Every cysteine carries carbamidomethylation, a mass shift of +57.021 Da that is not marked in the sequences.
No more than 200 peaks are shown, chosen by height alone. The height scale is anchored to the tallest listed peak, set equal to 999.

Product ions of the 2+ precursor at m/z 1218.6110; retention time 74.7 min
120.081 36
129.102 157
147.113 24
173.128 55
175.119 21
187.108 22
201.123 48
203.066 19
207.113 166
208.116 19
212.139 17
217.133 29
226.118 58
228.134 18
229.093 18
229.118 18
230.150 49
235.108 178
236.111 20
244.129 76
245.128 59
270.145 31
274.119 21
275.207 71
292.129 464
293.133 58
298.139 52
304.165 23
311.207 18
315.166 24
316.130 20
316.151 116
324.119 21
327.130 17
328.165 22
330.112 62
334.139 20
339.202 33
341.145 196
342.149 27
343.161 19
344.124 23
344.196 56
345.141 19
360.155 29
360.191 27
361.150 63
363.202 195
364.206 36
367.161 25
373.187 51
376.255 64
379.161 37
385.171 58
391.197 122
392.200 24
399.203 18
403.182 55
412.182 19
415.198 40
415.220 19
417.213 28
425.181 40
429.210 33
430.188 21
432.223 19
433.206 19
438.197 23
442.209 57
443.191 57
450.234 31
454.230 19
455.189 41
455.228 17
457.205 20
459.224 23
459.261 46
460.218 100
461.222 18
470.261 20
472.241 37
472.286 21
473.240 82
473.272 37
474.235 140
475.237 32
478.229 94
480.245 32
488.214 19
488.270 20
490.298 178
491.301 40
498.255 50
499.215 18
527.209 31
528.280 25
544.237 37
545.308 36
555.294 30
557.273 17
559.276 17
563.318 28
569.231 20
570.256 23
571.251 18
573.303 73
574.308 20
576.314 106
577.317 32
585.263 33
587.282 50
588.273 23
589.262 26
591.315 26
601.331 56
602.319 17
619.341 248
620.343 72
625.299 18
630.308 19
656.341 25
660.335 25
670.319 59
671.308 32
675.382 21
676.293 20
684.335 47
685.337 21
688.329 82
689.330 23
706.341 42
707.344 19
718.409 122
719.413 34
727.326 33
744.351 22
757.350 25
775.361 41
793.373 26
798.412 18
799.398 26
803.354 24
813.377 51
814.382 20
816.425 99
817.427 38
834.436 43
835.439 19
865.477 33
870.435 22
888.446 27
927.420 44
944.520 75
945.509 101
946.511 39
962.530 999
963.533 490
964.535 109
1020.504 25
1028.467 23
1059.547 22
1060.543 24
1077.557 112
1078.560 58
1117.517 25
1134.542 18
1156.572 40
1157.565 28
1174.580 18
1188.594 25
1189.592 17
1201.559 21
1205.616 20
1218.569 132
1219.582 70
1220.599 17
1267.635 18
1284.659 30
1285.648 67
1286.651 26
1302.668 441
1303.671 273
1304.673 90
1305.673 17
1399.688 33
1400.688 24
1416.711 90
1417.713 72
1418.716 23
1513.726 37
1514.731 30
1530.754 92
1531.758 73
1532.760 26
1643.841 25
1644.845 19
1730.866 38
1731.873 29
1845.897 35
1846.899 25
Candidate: SFGVSIDSLNNPQDPFVENTKK
Match confidence: confident, 99%
Not ruled out: none
Mods: none; Chemical formula: C107H166N28O37; Intensity explained: 75%; Cleavages seen: 20 of 21; Protein: Cytochrome P450 3A7 (CYP3A7, P24462); Protein positions: 188-209; Taxon: Homo sapiens; Observed mass: 2435.207 Da
Matched peaks: y8 (962.530) | y8 isotope (963.533) | b3 (292.129) | y11 (1302.668) | y11 isotope (1303.671) | y5 (619.341) | internal-PQD (341.145) | a4 (363.202) | b2 (235.108) | y4 (490.298) | a2 (207.113) | y1-H2O (129.102) | y6 (718.409) | b4 (391.197) | internal-SID (316.151) | y9 (1077.557) | y8 2nd isotope (964.535) | y8-NH3 (945.509) | b5-H2O (460.218) | b5 (478.229) | y13 (1530.754) | y11 2nd isotope (1304.673) | y12 (1416.711) | internal-PFVE (473.240) | b7-H2O (688.329) | internal-GVS (244.129) | y8-H2O (944.520) | b6-H2O (573.303) | y13 isotope (1531.758) | y5 isotope (620.343) | y12 isotope (1417.713) | y2 (275.207) | y11-NH3 (1285.648) | y3 (376.255) | internal-PF (245.128) | b3 isotope (293.133) | y9 isotope (1078.560) | internal-PQ (226.118) | y5-H2O (601.331) | internal-PFV (344.196) | internal-SI-CO (173.128) | internal-SIDS (403.182) | internal-SID-H2O (298.139) | b4-H2O (373.187) | internal-PFVEN (587.282) | internal-TK (230.150) | internal-SI (201.123) | internal-PQDPFV (684.335) | b7 (706.341) | internal-NPQD (455.189) | b8-H2O (775.361) | y4 isotope (491.301) | y8-NH3 isotope (946.511) | y15 (1730.866) | y13-NH3 (1513.726) | y4-NH3 (473.272) | a4 isotope (364.206) | imm F (120.081) | y16 (1845.897) | y6 isotope (719.413) | internal-PQDPF (585.263) | internal-SLNN (429.210) | y12-NH3 (1399.688) | y7 (865.477) | a5 (450.234) | y11-H2O (1284.659) | y13-NH3 isotope (1514.731) | internal-PF-CO (217.133) | internal-DPF (360.155) | y15 isotope (1731.873) | a6 (563.318) | internal-PQD isotope (342.149) | b9-H2O (888.446) | b6 (591.315) | y13 2nd isotope (1532.760) | y11-NH3 isotope (1286.651) | b8 (793.373) | y10-NH3 (1188.594) | b10 (1020.504) | y14 (1643.841) | b11-NH3 (1117.517) | y16 isotope (1846.899) | b4 isotope (392.200) | internal-SLN (315.166) | y1 (147.113) | y12-NH3 isotope (1400.688) | y9-H2O isotope (1060.543) | internal-PQDP (438.197) | internal-DPFV (459.224) | internal-FGV (304.165) | y12 2nd isotope (1418.716) | b7-H2O isotope (689.330) | y9-H2O (1059.547) | internal-VS (187.108) | b3-H2O (274.119) | y4-H2O (472.286) | internal-PQDPFV isotope (685.337) | y10 (1205.616) | b2 isotope (236.111) | b6-H2O isotope (574.308) | internal-QDPF (488.214) | b7 isotope (707.344) | a2 isotope (208.116) | internal-VSID (415.220) | internal-ENT (345.141) | y14 isotope (1644.845) | internal-DS (203.066) | internal-VEN (343.161) | internal-NN (229.093) | b11 (1134.542) | internal-LN (228.134) | b5-H2O isotope (461.222) | internal-ID (229.118) | internal-TK-H2O (212.139) | y10-NH3 isotope (1189.592) | internal-ENT-H2O (327.130) | y11 3rd isotope (1305.673) | y5-NH3 (602.319)

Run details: In terms of species, the sample is from Homo sapiens. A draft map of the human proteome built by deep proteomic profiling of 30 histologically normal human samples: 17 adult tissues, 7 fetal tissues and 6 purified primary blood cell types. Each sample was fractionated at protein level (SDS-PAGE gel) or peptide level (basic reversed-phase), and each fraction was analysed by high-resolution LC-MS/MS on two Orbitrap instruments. Conditions of this sample: clinical group: histologically normal; time: fetal; material: liver; extract: basic reversed-phase peptide fractionation; method: basic reversed-phase fractionation, LTQ Orbitrap Elite; fraction: 34. Precursor fragmentation: HCD.